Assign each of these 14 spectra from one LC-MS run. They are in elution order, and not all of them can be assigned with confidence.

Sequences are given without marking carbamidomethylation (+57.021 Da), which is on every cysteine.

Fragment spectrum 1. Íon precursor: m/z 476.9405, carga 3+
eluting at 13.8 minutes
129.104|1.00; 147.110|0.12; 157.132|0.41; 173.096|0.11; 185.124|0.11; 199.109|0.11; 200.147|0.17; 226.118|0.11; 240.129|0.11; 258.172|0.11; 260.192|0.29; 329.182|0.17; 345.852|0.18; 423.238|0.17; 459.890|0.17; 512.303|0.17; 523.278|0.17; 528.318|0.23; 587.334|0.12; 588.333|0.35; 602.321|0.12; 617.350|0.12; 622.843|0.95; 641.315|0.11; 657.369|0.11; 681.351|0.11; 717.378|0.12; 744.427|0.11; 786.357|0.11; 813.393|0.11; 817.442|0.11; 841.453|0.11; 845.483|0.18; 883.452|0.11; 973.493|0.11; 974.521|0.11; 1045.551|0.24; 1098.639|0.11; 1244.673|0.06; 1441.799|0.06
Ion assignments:
147.110: y1 +K
260.192: y2 +L
588.333: y5 +AQE
717.378: y6 +E
845.483: y7 +K
423.238: y7²⁺
974.521: y8 +E
1045.551: y9 +A
523.278: y9²⁺
587.334: y10²⁺ +K
1244.673: y11 +A
622.843: y11²⁺
157.132: a2
329.182: KAE internal
Candidate peptides:
#1 AIAKAEKEAQELK (almost certain)
Modified residues: none | Mass error: +0.9 ppm | Backbone bonds with an ion: 9 of 12

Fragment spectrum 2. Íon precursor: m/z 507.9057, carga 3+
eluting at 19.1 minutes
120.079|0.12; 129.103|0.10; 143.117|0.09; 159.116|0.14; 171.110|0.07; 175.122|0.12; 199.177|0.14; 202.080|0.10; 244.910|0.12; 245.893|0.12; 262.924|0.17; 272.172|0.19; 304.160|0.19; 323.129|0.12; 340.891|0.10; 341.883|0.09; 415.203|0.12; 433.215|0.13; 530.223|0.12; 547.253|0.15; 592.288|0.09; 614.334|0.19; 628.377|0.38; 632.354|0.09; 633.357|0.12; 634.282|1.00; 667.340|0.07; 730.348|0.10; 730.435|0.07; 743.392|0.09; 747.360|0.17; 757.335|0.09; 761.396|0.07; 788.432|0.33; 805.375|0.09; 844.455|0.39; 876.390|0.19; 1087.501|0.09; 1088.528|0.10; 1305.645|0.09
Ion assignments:
175.122: y1 +R
304.160: y2 +E
547.253: y4 +NE
634.282: y5 +S
747.360: y6 +L
876.390: y7 +E
530.223: y4-NH3
730.348: y6-NH3
1087.501: y10-H2O
757.335: b8-H2O
159.116: a2
Candidate peptides:
#1 SVTEAGTELSNEER (highly likely)
Modified residues: none | Mass error: -0.1 ppm | Backbone bonds with an ion: 6 of 13

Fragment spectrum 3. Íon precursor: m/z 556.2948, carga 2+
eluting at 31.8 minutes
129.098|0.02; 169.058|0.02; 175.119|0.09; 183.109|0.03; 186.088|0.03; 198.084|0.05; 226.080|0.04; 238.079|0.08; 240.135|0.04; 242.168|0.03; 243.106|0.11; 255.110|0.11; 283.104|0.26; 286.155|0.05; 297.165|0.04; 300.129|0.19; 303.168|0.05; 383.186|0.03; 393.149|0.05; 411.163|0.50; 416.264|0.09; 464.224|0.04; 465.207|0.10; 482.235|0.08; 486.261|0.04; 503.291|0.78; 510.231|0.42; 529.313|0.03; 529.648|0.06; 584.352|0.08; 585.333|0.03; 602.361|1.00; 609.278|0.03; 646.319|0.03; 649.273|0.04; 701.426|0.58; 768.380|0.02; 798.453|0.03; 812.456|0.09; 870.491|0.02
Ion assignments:
175.119: y1 +R
416.264: y3 +LQ
503.291: y4 +S
602.361: y5 +V
701.426: y6 +V
169.058: b2 +[Gln->pyro-Glu]-QG
226.080: b3 +G
283.104: b4 +G
411.163: b5 +Q
510.231: b6 +V
286.155: y2-NH3
486.261: y4-NH3
584.352: y5-H2O
585.333: y5-NH3
812.456: y7-NH3
393.149: b5-H2O
198.084: a3
255.110: a4
482.235: a6
186.088: GQ internal
243.106: GGQ internal
300.129: GGGQ internal
Candidate peptides:
#1 [Gln->pyro-Glu]-QGGGQVVSLQR (almost certain)
Modified residues: cyclisation to pyroglutamate on the N-terminus | Mass error: -2.8 ppm | Backbone bonds with an ion: 8 of 10

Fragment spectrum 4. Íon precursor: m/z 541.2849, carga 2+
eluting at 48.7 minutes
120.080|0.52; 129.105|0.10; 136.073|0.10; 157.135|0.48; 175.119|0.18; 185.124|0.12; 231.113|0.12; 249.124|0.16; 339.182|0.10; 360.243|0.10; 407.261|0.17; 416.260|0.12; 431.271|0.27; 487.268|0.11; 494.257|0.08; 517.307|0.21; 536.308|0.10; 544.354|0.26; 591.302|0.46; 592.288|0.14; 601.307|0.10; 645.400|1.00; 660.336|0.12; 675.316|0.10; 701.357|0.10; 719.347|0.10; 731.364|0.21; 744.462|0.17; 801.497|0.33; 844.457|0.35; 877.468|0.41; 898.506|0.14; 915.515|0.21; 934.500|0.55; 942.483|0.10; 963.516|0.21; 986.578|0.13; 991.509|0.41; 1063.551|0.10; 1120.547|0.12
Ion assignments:
407.261: y3 +FLK
536.308: y4 +E
877.468: y8
934.500: y9 +G
675.316: b7
120.080: imm(F)
Candidate peptides:
#1 FGGGNIEFLK (highly likely)
Modified residues: none | Mass error: -4.8 ppm | Backbone bonds with an ion: 4 of 9

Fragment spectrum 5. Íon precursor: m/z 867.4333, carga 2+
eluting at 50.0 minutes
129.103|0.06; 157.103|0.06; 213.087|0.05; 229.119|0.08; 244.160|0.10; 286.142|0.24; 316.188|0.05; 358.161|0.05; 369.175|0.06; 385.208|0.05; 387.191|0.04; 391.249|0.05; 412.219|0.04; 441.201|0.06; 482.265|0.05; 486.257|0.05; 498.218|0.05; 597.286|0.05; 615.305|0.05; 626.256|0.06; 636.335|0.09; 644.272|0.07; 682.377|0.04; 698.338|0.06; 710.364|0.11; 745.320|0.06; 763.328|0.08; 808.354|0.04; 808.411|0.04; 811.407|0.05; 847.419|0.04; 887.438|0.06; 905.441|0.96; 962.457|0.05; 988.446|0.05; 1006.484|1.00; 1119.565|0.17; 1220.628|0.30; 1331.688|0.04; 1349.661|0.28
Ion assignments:
636.335: y6
905.441: y9 +PGD
1006.484: y10 +T
1119.565: y11 +I
1220.628: y12 +T
1349.661: y13 +E
286.142: b3 +GVE
385.208: b4 +V
615.305: b6 +ET
887.438: y9-H2O
597.286: b6-H2O
710.364: b7-H2O
811.407: b8-H2O
129.103: a2
229.119: VE internal
316.188: TIT internal
358.161: EVE internal
Candidate peptides:
#1 GVEVETITPGDGSTFPK (highly likely)
Modified residues: none | Mass error: +0.1 ppm | Backbone bonds with an ion: 7 of 16

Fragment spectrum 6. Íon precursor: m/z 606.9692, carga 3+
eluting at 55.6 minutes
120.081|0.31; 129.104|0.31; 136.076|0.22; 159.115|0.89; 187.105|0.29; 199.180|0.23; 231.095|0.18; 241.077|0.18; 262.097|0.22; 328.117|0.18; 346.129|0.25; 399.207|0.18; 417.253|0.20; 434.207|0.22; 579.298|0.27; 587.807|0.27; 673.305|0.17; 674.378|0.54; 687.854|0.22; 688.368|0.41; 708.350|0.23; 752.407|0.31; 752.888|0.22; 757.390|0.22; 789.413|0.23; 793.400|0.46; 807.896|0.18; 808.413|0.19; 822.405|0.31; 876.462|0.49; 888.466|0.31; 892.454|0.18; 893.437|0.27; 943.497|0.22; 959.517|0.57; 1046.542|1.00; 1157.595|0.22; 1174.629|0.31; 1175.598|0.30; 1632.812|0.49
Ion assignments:
417.253: y3 +LER
674.378: y5 +KE
789.413: y6 +D
888.466: y7 +V
959.517: y8 +A
1046.542: y9 +S
1174.629: y10 +Q
587.807: y10²⁺
687.854: y12²⁺ +SL
1632.812: y14 +EE
187.105: b2 +SV
1157.595: y10-NH3
579.298: y10-NH3²⁺
807.896: y14-H2O²⁺
159.115: a2
Candidate peptides:
#1 SVEESLQSAVDKELER (highly likely)
Modified residues: none | Mass error: -8.2 ppm | Backbone bonds with an ion: 9 of 15

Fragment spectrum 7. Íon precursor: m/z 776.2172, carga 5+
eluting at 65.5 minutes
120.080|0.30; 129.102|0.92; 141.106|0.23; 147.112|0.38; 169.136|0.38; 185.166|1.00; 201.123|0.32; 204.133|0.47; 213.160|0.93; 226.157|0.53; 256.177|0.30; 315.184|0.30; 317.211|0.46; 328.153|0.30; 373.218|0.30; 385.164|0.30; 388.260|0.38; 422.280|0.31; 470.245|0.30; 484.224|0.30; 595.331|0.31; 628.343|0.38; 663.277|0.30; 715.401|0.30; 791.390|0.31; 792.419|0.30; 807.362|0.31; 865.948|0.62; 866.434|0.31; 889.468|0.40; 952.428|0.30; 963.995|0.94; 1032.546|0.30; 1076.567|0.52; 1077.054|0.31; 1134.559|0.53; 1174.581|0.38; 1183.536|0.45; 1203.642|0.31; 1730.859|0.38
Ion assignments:
147.112: y1 +K
204.133: y2 +G
317.211: y3 +L
388.260: y4 +A
1730.859: y16
865.948: y16²⁺
963.995: y18²⁺ +PV
1076.567: y20²⁺ +PK
213.160: b2 +LV
129.102: y1-H2O
185.166: a2
373.218: FPK internal
120.080: imm(F)
Candidate peptides:
#1 LVLSQNEKEVHTSLFPKPVPDNPERYDTAIAALGK (about even)

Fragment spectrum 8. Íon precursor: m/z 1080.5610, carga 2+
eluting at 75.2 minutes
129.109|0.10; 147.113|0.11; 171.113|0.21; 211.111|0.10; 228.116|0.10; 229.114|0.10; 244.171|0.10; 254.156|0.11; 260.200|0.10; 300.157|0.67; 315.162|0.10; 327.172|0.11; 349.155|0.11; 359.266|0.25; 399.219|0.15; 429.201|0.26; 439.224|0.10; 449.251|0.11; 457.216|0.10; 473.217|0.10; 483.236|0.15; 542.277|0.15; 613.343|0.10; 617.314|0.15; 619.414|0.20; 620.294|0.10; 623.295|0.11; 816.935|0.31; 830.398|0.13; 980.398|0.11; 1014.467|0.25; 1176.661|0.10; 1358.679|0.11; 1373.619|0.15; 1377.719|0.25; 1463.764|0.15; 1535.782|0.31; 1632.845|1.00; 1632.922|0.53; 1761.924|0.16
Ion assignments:
147.113: y1 +K
260.200: y2 +L
359.266: y3 +V
619.414: y5 +IF
1176.661: y10
1377.719: y12 +SN
1535.782: y14 +SA
1632.845: y15 +P
816.935: y15²⁺
1761.924: y16 +E
171.113: b2 +AV
300.157: b3 +E
399.219: b4 +V
Candidate peptides:
#1 AVEVEPSASNLNTNDIFVLK (almost certain)
Modified residues: none | Mass error: -1.7 ppm | Backbone bonds with an ion: 11 of 19

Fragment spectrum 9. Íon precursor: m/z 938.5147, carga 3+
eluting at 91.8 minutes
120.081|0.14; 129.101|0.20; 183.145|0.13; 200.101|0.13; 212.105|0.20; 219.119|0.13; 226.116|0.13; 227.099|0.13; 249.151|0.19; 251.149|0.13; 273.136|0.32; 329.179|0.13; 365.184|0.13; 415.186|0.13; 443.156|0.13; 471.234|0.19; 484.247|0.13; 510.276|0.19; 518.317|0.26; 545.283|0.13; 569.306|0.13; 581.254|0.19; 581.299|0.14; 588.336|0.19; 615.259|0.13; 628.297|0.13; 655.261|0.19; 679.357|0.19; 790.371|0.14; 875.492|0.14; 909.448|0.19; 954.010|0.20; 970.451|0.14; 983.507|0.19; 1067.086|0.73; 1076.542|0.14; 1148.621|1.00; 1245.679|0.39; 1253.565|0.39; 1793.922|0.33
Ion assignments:
1793.922: y14
954.010: y15²⁺ +I
1067.086: y17²⁺ +II
1148.621: y18²⁺ +Y
1245.679: y20²⁺ +GH
518.317: b5
471.234: LGHY internal
120.081: imm(F)
Candidate peptides:
#1 LPLGHYIIIPYINTNREEEFLLR (about even)

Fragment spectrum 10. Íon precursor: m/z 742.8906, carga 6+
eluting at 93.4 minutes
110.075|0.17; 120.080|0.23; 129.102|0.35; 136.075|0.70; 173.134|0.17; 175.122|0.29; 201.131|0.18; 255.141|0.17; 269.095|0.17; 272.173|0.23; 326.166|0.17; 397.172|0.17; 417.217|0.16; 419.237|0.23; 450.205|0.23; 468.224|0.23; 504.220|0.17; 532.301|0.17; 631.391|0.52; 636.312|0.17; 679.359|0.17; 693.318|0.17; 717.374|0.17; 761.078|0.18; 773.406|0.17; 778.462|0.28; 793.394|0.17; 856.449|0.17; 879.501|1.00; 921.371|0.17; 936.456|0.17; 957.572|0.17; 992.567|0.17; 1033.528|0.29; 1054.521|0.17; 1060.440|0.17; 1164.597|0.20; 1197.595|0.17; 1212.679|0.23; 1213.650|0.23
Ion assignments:
175.122: y1 +R
272.173: y2 +P
419.237: y3 +F
631.391: y5 +VL
778.462: y6 +F
879.501: y7 +T
1212.679: y10 +GYI
468.224: b5
693.318: b7 +PQ
255.141: y2-NH3
450.205: b5-H2O
120.080: imm(F)
136.075: imm(Y)
Candidate peptides:
#1 ASHTAPQVLFSHREPPLELKDTDATVGDNIGYITFVLFPR (about even)

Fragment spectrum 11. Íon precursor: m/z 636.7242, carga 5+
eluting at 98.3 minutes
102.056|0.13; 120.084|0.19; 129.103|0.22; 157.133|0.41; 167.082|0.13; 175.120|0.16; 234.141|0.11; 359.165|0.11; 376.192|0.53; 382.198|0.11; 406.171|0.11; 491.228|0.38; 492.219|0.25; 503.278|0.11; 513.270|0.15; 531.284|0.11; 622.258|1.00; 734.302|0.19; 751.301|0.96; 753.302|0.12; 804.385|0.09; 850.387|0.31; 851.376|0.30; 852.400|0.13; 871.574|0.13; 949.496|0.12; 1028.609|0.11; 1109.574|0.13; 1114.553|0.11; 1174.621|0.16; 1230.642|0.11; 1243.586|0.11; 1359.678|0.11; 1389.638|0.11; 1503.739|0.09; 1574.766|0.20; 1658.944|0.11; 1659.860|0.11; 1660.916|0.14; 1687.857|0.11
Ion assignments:
175.120: y1 +R
376.192: y3 +NS
491.228: y4 +D
622.258: y5 +M
751.301: y6 +E
850.387: y7 +V
1230.642: b10
359.165: y3-NH3
157.133: a2
102.056: imm(E)
Candidate peptides:
#1 AIFEEELRELQSQIKDTSVIVEMDNSR (highly likely)
Modified residues: none | Mass error: +0.9 ppm | Backbone bonds with an ion: 7 of 26

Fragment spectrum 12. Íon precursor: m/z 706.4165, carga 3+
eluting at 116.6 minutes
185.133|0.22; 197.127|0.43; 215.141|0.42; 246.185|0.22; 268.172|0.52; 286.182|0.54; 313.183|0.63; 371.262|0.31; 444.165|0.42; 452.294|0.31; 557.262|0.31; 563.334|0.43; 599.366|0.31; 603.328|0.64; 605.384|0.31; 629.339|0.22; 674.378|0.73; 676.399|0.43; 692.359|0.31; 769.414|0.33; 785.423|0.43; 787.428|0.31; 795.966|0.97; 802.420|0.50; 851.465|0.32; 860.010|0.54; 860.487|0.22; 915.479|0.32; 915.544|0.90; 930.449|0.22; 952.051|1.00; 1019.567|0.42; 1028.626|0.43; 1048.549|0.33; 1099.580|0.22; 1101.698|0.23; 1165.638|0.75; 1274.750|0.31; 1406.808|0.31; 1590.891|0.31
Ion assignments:
246.185: y2 +VK
603.328: y5 +EDI
674.378: y6 +A
802.420: y7 +Q
1165.638: y10 +HLL
1406.808: y12 +LQ
1590.891: y14 +AL
795.966: y14²⁺
860.010: y15²⁺ +Q
952.051: y17²⁺ +AL
215.141: b2 +LT
851.465: y15-NH3²⁺
197.127: b2-H2O
Candidate peptides:
#1 LTALQALLQHLLQAEDIVK (almost certain)
Modified residues: none | Mass error: +1.0 ppm | Backbone bonds with an ion: 9 of 18

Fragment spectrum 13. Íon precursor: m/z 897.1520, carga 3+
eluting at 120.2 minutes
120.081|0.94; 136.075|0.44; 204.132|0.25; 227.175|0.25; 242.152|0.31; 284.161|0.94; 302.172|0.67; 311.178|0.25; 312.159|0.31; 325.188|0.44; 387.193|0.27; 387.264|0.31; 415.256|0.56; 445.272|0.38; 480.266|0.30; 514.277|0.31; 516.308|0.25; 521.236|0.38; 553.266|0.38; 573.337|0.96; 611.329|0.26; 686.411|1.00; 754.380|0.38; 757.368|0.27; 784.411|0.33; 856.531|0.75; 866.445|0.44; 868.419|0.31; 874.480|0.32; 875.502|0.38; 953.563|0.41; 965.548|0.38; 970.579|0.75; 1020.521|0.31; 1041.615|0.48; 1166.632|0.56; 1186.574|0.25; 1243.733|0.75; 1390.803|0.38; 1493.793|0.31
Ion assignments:
204.132: y2 +GK
445.272: y4 +LQ
573.337: y6 +GA
686.411: y7 +L
856.531: y9 +GL
970.579: y10 +N
1041.615: y11 +A
302.172: b3 +STL
415.256: b4 +I
516.308: b5 +T
1186.574: b12
284.161: b3-H2O
757.368: b8-H2O
387.264: a4
227.175: LI internal
242.152: LQ internal
325.188: PIN internal
120.081: imm(F)
Candidate peptides:
#1 STLITDGSSPINLFTTANGLLGALQGK (highly likely)
Modified residues: none | Mass error: +0.3 ppm | Backbone bonds with an ion: 11 of 26

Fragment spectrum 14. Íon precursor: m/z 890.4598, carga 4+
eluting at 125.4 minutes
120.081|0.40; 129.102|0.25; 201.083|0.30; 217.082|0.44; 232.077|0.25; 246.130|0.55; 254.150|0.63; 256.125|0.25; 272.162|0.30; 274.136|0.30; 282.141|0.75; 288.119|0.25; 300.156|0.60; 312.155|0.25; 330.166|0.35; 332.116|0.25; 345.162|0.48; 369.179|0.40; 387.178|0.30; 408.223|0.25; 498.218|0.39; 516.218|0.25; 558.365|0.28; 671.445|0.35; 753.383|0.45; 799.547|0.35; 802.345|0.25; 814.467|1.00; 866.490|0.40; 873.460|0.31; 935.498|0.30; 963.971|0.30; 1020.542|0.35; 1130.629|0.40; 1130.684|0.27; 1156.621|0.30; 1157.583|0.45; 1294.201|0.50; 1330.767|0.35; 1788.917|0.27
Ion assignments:
558.365: y5
671.445: y6 +L
799.547: y7 +K
1130.629: y10 +TDD
1330.767: y12 +TV
1788.917: y16
201.083: b2 +[Acetyl]-AS
300.156: b3 +V
129.102: y1-H2O
282.141: b3-H2O
369.179: b4-H2O
498.218: b5-H2O
272.162: a3
312.155: SEL-H2O internal
330.166: SEL internal
345.162: LAC internal
Candidate peptides:
#1 [Acetyl]-ASVSELACIYSALILHDDEVTVTDDKLNALIK (highly likely)
Modified residues: acetylation on the N-terminus | Mass error: -2.1 ppm | Backbone bonds with an ion: 8 of 31

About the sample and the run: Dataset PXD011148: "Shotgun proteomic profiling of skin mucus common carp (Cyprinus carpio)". The sample was taken from Cyprinus carpio. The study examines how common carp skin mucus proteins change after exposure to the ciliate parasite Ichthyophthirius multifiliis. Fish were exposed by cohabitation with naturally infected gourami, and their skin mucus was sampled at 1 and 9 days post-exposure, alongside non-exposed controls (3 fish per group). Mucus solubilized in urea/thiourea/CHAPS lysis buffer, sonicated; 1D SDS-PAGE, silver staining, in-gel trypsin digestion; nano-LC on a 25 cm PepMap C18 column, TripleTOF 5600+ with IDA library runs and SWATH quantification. Digestion was done with trypsin. Tandem mass spectra were obtained on TripleTOF 5600.